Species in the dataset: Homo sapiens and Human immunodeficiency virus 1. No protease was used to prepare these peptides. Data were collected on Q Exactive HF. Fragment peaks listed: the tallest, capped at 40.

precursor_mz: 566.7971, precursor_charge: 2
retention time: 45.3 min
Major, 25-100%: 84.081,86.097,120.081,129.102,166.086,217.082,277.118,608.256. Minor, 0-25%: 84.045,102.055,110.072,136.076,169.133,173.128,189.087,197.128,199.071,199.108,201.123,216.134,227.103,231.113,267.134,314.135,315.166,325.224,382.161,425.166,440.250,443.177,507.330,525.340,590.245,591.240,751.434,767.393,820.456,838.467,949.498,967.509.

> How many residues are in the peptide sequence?
The peptide has 10 residues.

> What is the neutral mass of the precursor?
1131.580 Da, which is the difference m/z − 1.00728 multiplied by 2.

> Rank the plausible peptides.
LSKPVPESEF
ID confidence: firm
Not ruled out: none close

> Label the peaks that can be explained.
84.05 is immonium E-H2O, 84.08 is immonium K-NH3, 86.10 is immonium L/I, 102.06 is immonium E, 120.08 is immonium F, 166.09 is y1, 169.13 is PV-CO internal, 173.13 is a2, 189.09 is ES-CO internal, 197.13 is PV internal, 199.07 is ES-H2O internal, 199.11 is PE-CO internal, 201.12 is b2, 216.13 is SK internal, 217.08 is ES internal, 227.10 is PE internal, 277.12 is y2-H2O, 314.14 is PES internal, 325.22 is KPV internal, 382.16 is y3, 443.18 is PESE internal, 507.33 is b5-H2O, 525.34 is b5, 590.25 is y5-H2O, 608.26 is y5, 751.43 is b7, 820.46 is b8-H2O, 838.47 is b8, 949.50 is b9-H2O, 967.51 is b9

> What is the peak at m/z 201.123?
The peak at m/z 201.123 comes from b2, that is, the first 2 residues (LS), charge 1+.

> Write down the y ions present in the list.
y1, y3 and y5.

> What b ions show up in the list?
b2, b5, b7, b8 and b9.